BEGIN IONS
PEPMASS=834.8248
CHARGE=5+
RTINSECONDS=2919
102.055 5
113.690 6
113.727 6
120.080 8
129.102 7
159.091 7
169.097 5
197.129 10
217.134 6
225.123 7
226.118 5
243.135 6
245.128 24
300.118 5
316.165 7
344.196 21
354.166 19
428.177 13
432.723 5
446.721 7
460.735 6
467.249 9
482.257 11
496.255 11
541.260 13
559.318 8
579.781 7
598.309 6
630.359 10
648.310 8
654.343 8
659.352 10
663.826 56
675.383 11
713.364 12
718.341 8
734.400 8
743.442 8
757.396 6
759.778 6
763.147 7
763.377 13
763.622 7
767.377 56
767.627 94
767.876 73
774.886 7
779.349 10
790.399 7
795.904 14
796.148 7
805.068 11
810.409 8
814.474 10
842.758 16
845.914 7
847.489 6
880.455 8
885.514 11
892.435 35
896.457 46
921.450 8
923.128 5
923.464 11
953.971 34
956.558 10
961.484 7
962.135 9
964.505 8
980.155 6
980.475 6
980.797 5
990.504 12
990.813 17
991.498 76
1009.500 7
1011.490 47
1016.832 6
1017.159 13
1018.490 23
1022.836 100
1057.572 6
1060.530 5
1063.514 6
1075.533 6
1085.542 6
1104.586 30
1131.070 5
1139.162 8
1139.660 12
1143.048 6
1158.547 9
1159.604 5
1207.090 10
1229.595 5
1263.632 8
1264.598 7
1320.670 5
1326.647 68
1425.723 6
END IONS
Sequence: AADPHGVMLVIPSDQLIQDQDSFRTLMKAAMDTAAREK (prob. 90%)
PTMs: none
Matched intensity: 32%
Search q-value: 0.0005
Taxon: Akkermansia muciniphila
Measured neutral mass: 4169.088 Da
Peak identities: 675.38 [y6]; 790.40 [y7]; 921.45 [y8]; 1063.51 [y10]; 1085.54 [y19^2+]; 1143.05 [y20^2+]; 1207.09 [y21^2+]; 805.07 [y21^3+]; 1263.63 [y22^2+]; 842.76 [y22^3+]; 880.46 [y23^3+]; 923.13 [y24^3+]; 961.48 [y25^3+]; 990.50 [y26^3+]; 1022.84 [y27^3+]; 1060.53 [y28^3+]; 648.31 [b7]; 779.35 [b8]; 892.44 [b9]; 446.72 [b9^2+]; 991.50 [b10]; 496.26 [b10^2+]; 1104.59 [b11]; 129.10 [y1-18]; 300.12 [int(PSD)]; 428.18 [int(PSDQ)]; 541.26 [int(PSDQL)]; 654.34 [int(PSDQLI)]; 102.06 [immonium E]; 120.08 [immonium F]; 923.46 [y24^3+ isotope]

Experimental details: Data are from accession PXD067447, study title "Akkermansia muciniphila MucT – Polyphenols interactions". Sample organism: Akkermansia muciniphila ATCC BAA-835. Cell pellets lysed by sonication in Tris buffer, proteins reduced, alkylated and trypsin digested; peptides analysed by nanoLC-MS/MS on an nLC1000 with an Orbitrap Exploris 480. The sample: strain: MucT (ATCC BAA-835); material: cells; medium: basal medium; treatment: vehicle control; time: 12 h. The digesting enzyme was trypsin. The mass spectrometer used was Orbitrap Exploris 480, with HCD as the fragmentation method.